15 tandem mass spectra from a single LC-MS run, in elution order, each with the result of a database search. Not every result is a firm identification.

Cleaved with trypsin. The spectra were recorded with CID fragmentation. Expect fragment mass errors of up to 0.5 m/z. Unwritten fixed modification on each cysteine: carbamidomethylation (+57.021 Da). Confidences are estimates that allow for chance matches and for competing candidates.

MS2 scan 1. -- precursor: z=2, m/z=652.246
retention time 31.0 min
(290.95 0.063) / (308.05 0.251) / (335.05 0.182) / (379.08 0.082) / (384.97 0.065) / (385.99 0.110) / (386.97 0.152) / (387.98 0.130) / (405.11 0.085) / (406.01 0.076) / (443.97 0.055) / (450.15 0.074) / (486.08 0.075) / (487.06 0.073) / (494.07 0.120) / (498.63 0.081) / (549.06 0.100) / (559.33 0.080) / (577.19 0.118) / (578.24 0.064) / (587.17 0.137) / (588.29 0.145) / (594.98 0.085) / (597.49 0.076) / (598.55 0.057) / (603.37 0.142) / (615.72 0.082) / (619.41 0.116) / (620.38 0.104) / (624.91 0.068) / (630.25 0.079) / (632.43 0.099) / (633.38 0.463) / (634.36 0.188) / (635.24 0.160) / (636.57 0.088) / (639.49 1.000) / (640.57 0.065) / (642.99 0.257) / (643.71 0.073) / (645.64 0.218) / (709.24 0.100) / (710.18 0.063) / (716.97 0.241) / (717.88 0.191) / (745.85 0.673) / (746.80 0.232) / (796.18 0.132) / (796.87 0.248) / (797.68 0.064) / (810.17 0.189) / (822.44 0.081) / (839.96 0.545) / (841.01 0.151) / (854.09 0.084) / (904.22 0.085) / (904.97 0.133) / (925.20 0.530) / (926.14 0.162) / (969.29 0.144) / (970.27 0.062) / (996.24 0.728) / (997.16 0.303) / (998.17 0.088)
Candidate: FCAN(deam)TCVDCR
ID confidence: 0.99
Other contenders: none found
Monoisotopic mass: 1302.4791 Da | Stretches of unproven order: F1-C2, C9-R10
Annotated peaks: {"b2-NH3+": 290.95, "b2+": 308.05, "y2+": 335.05, "b3+": 379.08, "y3+": 450.15, "b4+": 494.07, "y8++": 498.63, "y4+": 549.06, "b5-H2O+": 577.19, "b5+": 594.98, "precursor-H2O++": 642.99, "y5+": 709.24, "y6+": 810.17, "b7+": 854.09, "y7+": 925.20, "y7+ 13C": 926.14, "b8+": 969.29, "b8+ 13C": 970.27, "y8+": 996.24, "y8+ 13C": 997.16}

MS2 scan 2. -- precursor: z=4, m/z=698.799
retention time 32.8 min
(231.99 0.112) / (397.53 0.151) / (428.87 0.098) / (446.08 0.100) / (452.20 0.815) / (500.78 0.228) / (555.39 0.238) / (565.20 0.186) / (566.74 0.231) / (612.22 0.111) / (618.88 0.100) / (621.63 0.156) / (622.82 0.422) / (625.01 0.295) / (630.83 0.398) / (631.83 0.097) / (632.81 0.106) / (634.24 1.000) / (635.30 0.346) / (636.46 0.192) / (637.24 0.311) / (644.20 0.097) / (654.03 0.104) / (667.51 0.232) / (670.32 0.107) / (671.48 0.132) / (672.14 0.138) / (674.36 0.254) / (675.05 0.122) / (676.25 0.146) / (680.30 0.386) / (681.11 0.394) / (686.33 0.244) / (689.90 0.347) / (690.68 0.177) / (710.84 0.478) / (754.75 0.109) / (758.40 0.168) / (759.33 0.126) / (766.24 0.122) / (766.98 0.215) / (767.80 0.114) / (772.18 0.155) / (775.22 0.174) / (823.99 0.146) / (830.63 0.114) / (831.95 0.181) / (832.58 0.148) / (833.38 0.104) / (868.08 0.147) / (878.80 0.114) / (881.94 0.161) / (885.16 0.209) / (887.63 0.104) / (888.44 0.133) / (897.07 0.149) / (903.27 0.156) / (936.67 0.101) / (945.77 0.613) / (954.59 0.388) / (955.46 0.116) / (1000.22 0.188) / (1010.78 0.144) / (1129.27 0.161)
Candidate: RPDGEGCIDENECQTKPGICEN(deam)GR
ID confidence: 0.95
Other contenders: none found
Monoisotopic mass: 2791.1596 Da | Stretches of unproven order: R1-G6, C13-K16, P17-N22, G23-R24
Annotated peaks: {"y2+": 231.99, "y8++": 452.20, "b9++": 500.78, "b5+ or y14+++": 555.39, "b10++": 565.20, "b6+": 612.22, "b16+++ or y11++": 630.83, "y12++": 710.84, "b7+": 772.18, "y13++": 775.22, "y14++": 832.58, "y15++": 897.07, "y8+": 903.27, "b16++": 945.77, "y16++": 954.59, "b9+": 1000.22, "y17++": 1010.78, "b10+": 1129.27}

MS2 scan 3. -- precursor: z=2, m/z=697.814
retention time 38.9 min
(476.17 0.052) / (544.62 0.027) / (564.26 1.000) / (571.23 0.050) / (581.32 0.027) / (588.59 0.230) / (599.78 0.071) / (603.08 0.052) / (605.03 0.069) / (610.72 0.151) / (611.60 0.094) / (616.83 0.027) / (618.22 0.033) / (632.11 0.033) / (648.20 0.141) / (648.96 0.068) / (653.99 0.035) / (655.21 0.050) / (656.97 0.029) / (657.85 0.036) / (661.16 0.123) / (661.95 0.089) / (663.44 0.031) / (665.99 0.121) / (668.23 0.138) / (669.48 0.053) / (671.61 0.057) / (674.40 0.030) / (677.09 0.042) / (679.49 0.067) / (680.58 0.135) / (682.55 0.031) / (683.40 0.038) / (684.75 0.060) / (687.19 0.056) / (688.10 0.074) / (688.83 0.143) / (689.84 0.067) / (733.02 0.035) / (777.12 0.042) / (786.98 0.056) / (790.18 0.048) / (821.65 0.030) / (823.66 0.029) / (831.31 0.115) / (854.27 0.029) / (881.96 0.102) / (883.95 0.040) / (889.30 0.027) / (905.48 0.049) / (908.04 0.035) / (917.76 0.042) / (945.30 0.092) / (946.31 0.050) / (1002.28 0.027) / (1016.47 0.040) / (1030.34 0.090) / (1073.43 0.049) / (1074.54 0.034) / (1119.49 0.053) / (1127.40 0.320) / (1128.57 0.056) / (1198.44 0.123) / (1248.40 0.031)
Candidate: SSM(ox)GANYSSYLAK
ID confidence: 0.99
Other contenders: none found
Monoisotopic mass: 1393.6184 Da | Stretches of unproven order: S9-A12
Annotated peaks: {"y4-H2O+": 476.17, "b6+": 564.26, "y5+": 581.32, "y11++": 610.72, "y6+": 668.23, "precursor-H2O++": 688.83, "y7+": 831.31, "y8+": 945.30, "y8+ 13C": 946.31, "y9+": 1016.47, "y10+": 1073.43, "y10+ 13C": 1074.54, "b12+": 1248.40}

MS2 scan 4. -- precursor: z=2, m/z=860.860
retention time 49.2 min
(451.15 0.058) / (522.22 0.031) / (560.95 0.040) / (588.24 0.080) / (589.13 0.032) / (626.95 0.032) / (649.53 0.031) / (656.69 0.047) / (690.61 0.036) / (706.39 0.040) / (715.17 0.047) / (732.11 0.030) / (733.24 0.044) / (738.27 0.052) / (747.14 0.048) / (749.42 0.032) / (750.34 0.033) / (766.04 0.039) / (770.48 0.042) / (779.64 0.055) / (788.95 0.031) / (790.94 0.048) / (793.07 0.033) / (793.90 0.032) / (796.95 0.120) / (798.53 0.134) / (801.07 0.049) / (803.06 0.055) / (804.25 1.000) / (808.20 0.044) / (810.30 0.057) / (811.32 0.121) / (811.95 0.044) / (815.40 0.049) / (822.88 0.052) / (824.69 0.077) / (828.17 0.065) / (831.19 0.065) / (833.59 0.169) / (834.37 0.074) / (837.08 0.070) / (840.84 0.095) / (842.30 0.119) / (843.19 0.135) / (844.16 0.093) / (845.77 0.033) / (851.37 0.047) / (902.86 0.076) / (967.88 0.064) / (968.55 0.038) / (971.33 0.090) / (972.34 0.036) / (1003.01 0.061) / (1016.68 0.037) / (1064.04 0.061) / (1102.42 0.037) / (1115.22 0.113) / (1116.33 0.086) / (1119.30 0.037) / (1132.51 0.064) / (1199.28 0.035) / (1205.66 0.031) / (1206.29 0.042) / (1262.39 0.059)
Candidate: VEN(deam)DFGSSSCDAYLR
ID confidence: 0.95
Other contenders: none found
Monoisotopic mass: 1719.7046 Da | Stretches of unproven order: E2-D4, G6-S7, C10-D11, Y13-R15
Annotated peaks: {"y3+": 451.15, "y4+": 522.22, "b7-H2O+": 732.11, "y6+": 796.95, "y14++": 811.32, "b8+": 837.08, "y8+": 971.33, "y8+ 13C": 972.34, "y10+": 1115.22, "y10+ 13C": 1116.33, "b11+": 1199.28, "y11+": 1262.39}

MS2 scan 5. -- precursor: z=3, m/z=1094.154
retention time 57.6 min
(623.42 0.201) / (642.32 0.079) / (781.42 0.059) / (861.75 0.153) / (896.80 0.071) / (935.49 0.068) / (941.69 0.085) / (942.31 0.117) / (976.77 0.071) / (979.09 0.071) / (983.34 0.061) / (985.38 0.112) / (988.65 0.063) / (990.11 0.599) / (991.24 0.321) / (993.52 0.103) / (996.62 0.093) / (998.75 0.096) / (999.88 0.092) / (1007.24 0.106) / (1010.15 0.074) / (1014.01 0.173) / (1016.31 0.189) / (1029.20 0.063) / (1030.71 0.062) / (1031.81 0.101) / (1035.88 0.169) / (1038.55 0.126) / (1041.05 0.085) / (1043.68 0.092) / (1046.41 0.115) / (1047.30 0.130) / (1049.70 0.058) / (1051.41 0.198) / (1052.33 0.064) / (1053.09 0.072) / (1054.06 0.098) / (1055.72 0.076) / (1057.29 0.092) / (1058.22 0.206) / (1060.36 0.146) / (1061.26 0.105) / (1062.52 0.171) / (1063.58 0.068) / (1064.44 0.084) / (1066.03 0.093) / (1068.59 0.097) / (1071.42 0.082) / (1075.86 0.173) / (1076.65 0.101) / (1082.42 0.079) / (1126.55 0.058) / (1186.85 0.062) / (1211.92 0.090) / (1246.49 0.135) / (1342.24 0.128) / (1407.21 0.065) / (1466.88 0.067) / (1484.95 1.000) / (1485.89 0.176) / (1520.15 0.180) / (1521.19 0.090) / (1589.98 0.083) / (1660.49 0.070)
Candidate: QLAPGMVQQMQSVCSDCNGEGEVIN(deam)EKDR
ID confidence: 0.35
Other contenders: QLAPGMVQQMQSVCSDCN(deam)GEGEVINEKDR, 0.10
Annotated peaks (top candidate): {"y15++": 861.75, "b9-H2O+": 935.49, "y16++": 942.31, "y26+++": 990.11, "y27+++": 1014.01, "b19++": 1046.41, "y9+": 1060.36, "y9+ 13C": 1061.26, "y11+": 1246.49, "y23++": 1342.24, "y26++": 1484.95, "y27++": 1520.15}

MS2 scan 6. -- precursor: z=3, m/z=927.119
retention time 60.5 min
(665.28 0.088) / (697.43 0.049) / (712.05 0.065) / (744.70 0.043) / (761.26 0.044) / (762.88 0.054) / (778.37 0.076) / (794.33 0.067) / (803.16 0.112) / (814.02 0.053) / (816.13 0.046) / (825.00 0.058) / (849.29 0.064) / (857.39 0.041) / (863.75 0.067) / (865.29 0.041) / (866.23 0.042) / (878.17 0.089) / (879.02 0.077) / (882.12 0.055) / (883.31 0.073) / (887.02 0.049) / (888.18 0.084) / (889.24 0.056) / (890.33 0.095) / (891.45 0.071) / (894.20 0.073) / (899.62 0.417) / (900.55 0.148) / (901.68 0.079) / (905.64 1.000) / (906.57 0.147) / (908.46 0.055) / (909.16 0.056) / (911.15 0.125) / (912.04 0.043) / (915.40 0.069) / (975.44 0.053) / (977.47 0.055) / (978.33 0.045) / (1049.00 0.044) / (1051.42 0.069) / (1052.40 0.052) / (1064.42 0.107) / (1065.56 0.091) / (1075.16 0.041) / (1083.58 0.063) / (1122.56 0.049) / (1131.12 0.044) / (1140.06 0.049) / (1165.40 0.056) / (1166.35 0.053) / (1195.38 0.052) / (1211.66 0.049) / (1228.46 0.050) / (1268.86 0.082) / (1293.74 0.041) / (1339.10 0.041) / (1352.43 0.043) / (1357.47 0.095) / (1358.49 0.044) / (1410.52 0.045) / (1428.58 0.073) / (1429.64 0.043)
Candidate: ELEEISERLEEAGGATSAQIEM(ox)NKK as its M+1 isotope
ID confidence: 0.35
Other contenders: ELEEISERLEEAGGATSAQ(deam)IEM(ox)NKK, 0.30; ELEEISER(cit)LEEAGGATSAQIEM(ox)NKK, 0.05
Annotated peaks (top candidate): {"y5+": 665.28, "y6+": 778.37, "y22+++": 803.16, "y8+": 977.47, "y9+": 1064.42, "y9+ 13C": 1065.56, "b10+": 1228.46, "y23++": 1268.86, "b11+": 1357.47, "b11+ 13C": 1358.49, "b12+": 1428.58, "b12+ 13C": 1429.64}

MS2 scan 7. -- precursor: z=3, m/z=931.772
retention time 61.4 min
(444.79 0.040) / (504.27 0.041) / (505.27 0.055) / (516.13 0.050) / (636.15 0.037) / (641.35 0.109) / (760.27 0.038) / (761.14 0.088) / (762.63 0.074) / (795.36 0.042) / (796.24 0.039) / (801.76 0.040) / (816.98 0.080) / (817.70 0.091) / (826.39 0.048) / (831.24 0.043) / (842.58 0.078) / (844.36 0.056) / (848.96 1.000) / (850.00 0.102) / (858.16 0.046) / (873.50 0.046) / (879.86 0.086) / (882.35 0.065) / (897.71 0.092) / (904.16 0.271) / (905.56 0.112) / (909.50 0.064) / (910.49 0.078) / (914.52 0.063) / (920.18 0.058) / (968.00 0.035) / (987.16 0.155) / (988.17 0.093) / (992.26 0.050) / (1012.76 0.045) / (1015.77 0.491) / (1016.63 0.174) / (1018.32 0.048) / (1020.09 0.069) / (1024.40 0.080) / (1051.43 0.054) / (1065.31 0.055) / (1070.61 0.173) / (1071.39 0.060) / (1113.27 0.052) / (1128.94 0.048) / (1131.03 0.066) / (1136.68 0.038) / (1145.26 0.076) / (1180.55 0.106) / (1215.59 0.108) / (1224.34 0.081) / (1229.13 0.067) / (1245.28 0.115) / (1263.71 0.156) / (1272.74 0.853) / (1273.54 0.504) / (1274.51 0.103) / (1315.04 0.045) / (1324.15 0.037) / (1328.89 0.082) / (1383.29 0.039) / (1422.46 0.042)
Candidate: M(ox)TPSGYTLDQCIQTGVDNPGHPFIK as its M+1 isotope
ID confidence: 0.90
Other contenders: none found
Monoisotopic mass: 2791.2946 Da | Stretches of unproven order: M1-T2, S4-Y6, L8-V16, P19-G20, P22-K25
Annotated peaks: {"y4+": 504.27, "y5+": 641.35, "y7+": 795.36, "y23+++": 848.96, "y8+": 909.50, "y18++": 1020.09, "y9+": 1024.40, "y19++": 1070.61, "y11+ or y21++": 1180.55, "y22++": 1224.34, "y23-H2O++ or y12-H2O+": 1263.71, "y23++": 1272.74}

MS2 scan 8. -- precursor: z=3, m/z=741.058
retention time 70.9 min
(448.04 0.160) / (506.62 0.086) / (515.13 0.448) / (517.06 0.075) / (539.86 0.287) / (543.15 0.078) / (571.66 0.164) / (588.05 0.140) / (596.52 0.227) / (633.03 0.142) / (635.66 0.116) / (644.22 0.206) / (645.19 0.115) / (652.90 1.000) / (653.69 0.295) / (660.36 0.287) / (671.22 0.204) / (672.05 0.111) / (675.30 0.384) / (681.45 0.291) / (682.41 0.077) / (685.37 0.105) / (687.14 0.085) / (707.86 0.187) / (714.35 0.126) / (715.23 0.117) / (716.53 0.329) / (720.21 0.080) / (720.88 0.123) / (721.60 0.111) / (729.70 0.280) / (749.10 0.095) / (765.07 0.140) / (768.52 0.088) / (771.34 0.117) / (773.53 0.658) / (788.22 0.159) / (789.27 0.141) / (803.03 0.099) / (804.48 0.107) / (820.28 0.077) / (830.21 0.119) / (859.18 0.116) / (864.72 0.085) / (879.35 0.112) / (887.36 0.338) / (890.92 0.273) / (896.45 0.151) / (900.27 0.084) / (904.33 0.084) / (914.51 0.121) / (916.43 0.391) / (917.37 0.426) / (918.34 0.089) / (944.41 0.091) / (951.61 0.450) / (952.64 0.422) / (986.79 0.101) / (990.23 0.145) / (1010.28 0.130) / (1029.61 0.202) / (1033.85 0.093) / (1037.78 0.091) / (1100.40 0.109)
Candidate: GHLDNISNNLLIGAINIEN(deam)GK as its M+1 isotope
ID confidence: 0.90
Other contenders: none found
Monoisotopic mass: 2219.1546 Da | Stretches of unproven order: G1-N8, N9-L10, N16-I17, N19-G20
Annotated peaks: {"y4+": 448.04, "y10++": 515.13, "b10++": 539.86, "y5-H2O+": 543.15, "b11++": 596.52, "b12++": 652.90, "y6+": 675.30, "b13++": 681.45, "y13++": 685.37, "b15++": 773.53, "y7+": 788.22, "b17++": 887.36, "y9+": 916.43, "b18++": 951.61, "y10+": 1029.61, "b20++": 1037.78}

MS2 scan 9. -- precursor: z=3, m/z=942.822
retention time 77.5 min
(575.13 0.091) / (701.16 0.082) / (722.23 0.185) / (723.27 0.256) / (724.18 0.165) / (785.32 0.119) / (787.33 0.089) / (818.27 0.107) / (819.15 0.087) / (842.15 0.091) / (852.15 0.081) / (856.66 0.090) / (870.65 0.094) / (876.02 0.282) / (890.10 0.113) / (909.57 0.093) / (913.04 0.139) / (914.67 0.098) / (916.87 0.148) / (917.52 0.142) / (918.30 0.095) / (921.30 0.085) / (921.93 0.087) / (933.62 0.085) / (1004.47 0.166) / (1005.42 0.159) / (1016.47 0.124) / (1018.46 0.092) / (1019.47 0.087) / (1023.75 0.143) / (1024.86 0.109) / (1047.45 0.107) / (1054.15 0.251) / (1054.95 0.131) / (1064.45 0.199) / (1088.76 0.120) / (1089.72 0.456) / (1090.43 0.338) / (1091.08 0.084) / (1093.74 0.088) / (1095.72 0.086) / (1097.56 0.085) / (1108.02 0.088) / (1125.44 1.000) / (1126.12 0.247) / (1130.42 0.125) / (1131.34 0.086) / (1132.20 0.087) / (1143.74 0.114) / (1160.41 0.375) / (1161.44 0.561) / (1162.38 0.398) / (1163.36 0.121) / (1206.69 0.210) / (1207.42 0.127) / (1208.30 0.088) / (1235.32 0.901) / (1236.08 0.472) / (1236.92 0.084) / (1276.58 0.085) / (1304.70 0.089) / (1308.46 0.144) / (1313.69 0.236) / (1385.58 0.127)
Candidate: SLGVGYAAVDNPIFYKPNTAMLLGDAK as its M+1 isotope
ID confidence: 0.90
Other contenders: none found
Monoisotopic mass: 2824.4470 Da | Stretches of unproven order: S1-V4, V9-D10, P12-K16, P17-K27
Annotated peaks: {"y16++": 890.10, "b10+": 933.62, "y18++ or b19++": 1004.47, "y10-NH3+": 1016.47, "b11+": 1047.45, "y19++": 1054.15, "y20++": 1089.72, "y21++": 1125.44, "y11+": 1130.42, "y11+ 13C": 1131.34, "y22++": 1206.69, "y23++": 1235.32}

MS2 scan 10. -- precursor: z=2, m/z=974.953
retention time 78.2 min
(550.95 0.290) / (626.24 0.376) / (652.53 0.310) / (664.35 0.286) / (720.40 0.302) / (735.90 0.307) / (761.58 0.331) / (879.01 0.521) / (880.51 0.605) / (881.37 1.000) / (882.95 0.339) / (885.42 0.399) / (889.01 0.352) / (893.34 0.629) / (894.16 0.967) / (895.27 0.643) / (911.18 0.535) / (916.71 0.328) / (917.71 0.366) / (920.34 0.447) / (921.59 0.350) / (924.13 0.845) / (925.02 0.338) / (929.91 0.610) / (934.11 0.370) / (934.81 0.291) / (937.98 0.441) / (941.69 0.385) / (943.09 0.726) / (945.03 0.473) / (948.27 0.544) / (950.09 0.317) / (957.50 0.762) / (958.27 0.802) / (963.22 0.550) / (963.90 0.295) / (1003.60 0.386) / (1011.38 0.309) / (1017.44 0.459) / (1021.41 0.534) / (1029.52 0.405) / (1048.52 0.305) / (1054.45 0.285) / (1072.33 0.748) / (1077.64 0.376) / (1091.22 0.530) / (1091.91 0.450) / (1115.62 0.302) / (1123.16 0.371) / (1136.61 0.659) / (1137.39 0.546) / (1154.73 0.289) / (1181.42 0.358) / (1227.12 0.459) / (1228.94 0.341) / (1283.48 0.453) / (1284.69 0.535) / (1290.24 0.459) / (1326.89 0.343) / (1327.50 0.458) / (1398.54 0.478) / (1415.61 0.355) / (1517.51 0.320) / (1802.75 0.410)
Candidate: SNVFSMFDQTQIQEFK
ID confidence: 0.70
Other contenders: none found
Annotated peaks: {"y4+": 550.95, "y5+": 664.35, "y7+": 893.34, "y8+": 1021.41, "y9+": 1136.61, "y10+": 1283.48, "b12+": 1398.54, "b15+": 1802.75}

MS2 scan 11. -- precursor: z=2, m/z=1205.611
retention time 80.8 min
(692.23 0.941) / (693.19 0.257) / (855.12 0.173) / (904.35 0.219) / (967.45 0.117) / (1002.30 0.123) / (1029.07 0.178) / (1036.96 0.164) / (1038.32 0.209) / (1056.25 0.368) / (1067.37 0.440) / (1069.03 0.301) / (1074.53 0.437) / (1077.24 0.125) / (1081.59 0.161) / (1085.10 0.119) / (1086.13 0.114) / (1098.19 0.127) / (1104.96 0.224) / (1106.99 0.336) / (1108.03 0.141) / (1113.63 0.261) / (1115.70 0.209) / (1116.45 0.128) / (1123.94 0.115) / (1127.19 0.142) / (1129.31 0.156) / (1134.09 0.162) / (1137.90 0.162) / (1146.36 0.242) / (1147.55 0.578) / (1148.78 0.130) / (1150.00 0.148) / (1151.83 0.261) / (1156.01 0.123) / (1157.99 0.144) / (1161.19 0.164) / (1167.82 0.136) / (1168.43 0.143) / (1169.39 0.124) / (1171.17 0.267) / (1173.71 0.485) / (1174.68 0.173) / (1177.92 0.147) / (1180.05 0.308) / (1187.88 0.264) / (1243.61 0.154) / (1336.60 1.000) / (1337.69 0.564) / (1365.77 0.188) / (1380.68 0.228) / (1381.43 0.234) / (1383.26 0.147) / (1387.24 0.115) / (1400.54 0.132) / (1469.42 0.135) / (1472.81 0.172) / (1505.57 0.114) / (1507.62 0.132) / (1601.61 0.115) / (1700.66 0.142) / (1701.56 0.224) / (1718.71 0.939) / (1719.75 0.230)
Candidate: SLLSGEETGSLPGN(deam)YLVPIYSGR
ID confidence: 0.55
Other contenders: none found
Annotated peaks: {"y6+": 692.23, "y6+ 13C": 693.19, "y8+": 904.35, "y9+": 1067.37, "b11+": 1074.53, "y12+": 1336.60, "y12+ 13C": 1337.69, "b16-H2O+": 1601.61, "b17-H2O+": 1700.66, "b17+": 1718.71, "b17+ 13C": 1719.75}

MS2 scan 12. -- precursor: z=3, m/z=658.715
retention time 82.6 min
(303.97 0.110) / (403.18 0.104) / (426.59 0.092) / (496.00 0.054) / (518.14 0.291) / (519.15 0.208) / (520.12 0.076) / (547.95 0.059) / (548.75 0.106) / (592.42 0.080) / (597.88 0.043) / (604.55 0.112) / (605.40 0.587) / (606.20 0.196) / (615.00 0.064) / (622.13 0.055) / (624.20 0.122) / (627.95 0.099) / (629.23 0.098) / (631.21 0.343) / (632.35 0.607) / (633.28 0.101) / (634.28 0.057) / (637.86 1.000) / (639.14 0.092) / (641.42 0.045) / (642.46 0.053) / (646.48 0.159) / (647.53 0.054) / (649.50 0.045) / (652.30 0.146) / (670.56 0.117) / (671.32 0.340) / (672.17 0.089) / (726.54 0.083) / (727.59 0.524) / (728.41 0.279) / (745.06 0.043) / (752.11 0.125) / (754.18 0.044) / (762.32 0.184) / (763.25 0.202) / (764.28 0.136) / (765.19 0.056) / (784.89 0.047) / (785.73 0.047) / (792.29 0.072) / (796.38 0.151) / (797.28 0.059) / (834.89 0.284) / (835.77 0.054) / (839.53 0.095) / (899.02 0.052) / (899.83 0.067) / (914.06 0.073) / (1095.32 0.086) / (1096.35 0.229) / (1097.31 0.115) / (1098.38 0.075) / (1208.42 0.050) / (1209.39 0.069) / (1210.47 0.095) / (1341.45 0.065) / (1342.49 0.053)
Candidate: RQPRLLEPGSLGGIPSPAK as its M+1 isotope
ID confidence: 0.25
Other contenders: none found
Annotated peaks: {"b8++": 496.00, "y13++": 605.40, "b11++": 624.20, "y8+": 726.54, "y16++": 796.38, "y9+": 839.53, "b18++": 914.06}

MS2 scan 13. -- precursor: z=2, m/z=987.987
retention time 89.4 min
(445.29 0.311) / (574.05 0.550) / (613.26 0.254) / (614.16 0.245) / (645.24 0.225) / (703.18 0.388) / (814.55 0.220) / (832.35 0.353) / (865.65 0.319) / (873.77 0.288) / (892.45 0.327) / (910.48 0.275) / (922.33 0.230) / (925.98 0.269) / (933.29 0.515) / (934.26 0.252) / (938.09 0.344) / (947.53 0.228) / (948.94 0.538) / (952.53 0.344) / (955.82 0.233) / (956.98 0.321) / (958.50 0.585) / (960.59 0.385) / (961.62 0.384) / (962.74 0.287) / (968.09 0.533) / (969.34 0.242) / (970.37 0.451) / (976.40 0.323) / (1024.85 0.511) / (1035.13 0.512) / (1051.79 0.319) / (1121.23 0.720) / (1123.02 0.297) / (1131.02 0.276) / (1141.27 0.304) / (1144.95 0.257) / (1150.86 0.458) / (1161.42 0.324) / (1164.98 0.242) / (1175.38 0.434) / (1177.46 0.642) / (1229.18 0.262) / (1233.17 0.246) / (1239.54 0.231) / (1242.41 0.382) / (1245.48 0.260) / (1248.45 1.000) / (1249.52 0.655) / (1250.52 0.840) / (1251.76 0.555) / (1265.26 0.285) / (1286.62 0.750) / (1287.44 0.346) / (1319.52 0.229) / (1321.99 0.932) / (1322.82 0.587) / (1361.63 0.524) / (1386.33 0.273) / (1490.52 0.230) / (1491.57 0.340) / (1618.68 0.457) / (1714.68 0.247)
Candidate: NLQQEISDLTEQ(deam)IAEGGK as its M+1 isotope
ID confidence: 0.90
Other contenders: none found
Monoisotopic mass: 1972.9589 Da | Stretches of unproven order: N1-L2, D8-L9, I13-K18
Annotated peaks: {"y6+": 574.05, "b5+": 613.26, "y7+": 703.18, "y8+": 832.35, "y16++": 873.77, "y9+": 933.29, "y9+ 13C": 934.26, "y11+": 1161.42, "y12+": 1248.45, "y12+ 13C": 1249.52, "y13+": 1361.63, "y14+": 1490.52, "y15+": 1618.68}

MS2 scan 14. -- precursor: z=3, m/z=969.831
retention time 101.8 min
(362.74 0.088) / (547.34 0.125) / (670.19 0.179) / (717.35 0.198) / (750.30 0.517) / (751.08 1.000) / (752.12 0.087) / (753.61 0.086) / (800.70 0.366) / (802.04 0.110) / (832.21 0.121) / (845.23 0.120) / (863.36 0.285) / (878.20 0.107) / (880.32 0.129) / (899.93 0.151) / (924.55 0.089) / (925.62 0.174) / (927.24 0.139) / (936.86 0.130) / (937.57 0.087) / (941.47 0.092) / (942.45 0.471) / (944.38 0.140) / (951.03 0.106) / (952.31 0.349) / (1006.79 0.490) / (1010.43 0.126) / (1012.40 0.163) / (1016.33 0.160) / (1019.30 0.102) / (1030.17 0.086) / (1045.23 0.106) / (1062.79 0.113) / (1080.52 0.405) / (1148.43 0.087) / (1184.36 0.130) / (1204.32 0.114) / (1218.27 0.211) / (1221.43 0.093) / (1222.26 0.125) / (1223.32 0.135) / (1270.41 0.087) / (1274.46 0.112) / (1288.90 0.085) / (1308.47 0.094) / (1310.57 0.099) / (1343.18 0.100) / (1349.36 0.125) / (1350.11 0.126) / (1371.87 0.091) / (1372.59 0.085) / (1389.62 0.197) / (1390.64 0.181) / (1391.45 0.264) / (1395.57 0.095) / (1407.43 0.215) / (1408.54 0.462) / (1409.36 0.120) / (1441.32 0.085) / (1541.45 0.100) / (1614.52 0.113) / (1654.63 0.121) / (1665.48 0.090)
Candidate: GLYGIN(deam)EDVFLSVPCILGQNGISDVVK
ID confidence: 0.80
Other contenders: none found
Annotated peaks: {"y5+": 547.34, "y7+": 717.35, "y14++": 750.30, "b14++": 753.61, "b8-H2O+": 845.23, "b8+": 863.36, "y17++": 899.93, "b17-H2O++": 937.57, "y9-H2O+": 941.47, "y9-NH3+": 942.45, "b9-H2O+": 944.38, "y10+": 1016.33, "b19-H2O++": 1030.17, "y20++": 1080.52, "b13+": 1408.54, "b13+ 13C": 1409.36}

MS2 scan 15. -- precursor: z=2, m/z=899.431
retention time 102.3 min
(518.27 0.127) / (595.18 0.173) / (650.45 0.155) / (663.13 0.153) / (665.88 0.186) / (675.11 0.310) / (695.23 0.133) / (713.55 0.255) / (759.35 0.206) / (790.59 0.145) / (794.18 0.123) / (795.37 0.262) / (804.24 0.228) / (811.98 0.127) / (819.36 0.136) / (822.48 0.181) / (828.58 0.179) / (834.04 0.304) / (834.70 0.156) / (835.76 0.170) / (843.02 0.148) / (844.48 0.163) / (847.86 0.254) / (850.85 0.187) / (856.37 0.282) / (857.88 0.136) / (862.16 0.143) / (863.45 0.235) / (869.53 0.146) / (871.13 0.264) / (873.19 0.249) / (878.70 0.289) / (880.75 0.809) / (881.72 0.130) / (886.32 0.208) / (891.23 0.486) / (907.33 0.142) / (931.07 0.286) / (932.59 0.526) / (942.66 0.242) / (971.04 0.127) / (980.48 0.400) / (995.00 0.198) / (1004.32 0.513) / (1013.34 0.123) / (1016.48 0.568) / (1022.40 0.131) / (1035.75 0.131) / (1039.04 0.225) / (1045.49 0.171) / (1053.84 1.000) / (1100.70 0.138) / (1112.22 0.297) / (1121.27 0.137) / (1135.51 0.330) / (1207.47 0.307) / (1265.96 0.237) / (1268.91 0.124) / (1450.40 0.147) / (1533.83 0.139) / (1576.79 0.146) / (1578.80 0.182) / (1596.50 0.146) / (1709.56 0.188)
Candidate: unidentified